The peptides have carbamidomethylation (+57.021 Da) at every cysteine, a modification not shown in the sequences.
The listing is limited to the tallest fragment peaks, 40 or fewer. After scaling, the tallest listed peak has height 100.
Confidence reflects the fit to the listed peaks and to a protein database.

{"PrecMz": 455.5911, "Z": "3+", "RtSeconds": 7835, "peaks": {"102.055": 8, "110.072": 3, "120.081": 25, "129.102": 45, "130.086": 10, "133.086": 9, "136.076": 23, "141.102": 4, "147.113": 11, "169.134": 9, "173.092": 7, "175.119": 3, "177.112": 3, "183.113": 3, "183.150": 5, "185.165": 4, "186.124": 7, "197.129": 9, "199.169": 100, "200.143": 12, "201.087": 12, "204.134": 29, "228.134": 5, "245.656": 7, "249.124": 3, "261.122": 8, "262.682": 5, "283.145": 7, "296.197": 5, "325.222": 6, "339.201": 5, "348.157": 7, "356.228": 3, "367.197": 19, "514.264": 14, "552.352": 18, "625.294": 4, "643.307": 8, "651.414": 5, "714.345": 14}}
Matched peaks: y1+ +K = 147.11 | y2+ +G = 204.13 | y3+ +Y = 367.20 | y4+ +F = 514.26 | y5+ +E = 643.31 | y6+ +A = 714.35 | b2+ +NL = 228.13 | b3+ +K = 356.23 | b5+ +PV = 552.35 | b6+ +V = 651.41 | y1-H2O+ = 129.10 | y1-NH3+ = 130.09 | y2-H2O+ = 186.12 | y4-NH3++ = 249.12 | y5-H2O+ = 625.29 | b3-NH3+ = 339.20 | a2+ = 200.14 | PV-CO internal = 169.13 | AE-CO internal = 173.09 | PV internal = 197.13 | AE internal = 201.09 | PVV internal = 296.20 | KPV internal = 325.22 | AEF internal = 348.16 | E immonium = 102.06 | F immonium = 120.08 | Y immonium = 136.08
Peptide call: NLKPVVAEFYGK
Probability correct: 99%
Modifications: none
Elemental formula: C65H101N15O17
Theoretical neutral mass: 1363.7500 Da
Share of listed intensity explained: 67%
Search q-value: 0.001
Specificity: one end was not made by the enzyme
Order taken from the database: N1-L2, P4-V5

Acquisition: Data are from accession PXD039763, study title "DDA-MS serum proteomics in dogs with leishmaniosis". Sample source (organism): Canis lupus familiaris. Recorded for this sample: material: serum; extract: SCX elution 100 mM NH4HCO3. Proteins were subjected to digestion with trypsin. MS/MS acquired on Q Exactive.